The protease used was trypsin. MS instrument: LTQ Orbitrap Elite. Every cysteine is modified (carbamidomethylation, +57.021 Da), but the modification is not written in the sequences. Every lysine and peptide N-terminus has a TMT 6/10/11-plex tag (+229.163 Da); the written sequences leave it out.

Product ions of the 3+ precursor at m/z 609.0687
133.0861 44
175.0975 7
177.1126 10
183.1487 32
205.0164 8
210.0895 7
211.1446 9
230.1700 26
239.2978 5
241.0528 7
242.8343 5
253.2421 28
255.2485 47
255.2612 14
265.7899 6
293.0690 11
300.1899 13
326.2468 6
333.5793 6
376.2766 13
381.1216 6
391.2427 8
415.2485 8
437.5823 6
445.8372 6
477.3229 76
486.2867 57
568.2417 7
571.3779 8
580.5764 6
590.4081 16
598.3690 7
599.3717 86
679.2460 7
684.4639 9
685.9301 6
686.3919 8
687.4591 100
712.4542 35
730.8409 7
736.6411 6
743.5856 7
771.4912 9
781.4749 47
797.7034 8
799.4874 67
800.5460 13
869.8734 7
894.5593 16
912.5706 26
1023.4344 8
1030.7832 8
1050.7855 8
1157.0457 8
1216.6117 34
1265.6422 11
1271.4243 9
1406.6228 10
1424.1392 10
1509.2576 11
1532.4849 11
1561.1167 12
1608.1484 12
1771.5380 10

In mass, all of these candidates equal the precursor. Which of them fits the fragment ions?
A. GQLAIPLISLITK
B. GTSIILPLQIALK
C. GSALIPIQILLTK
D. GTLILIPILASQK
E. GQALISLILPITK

Choice E (GQALISLILPITK).

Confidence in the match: 99%
Identified fragments: y4 687.4591 | b4 599.3717 | y2 477.3229 | b6 799.4874 | b3 486.2867 | b6-H2O 781.4749 | b5 712.4542 | internal LP-CO 183.1487 | b7 912.5706 | intact tag 230.1700 | y3 590.4081 | b7-H2O 894.5593 | y1 376.2766 | y5 800.5460 | a6 771.4912 | a5 684.4639 | internal LP 211.1446 | b2 415.2485 | a4 571.3779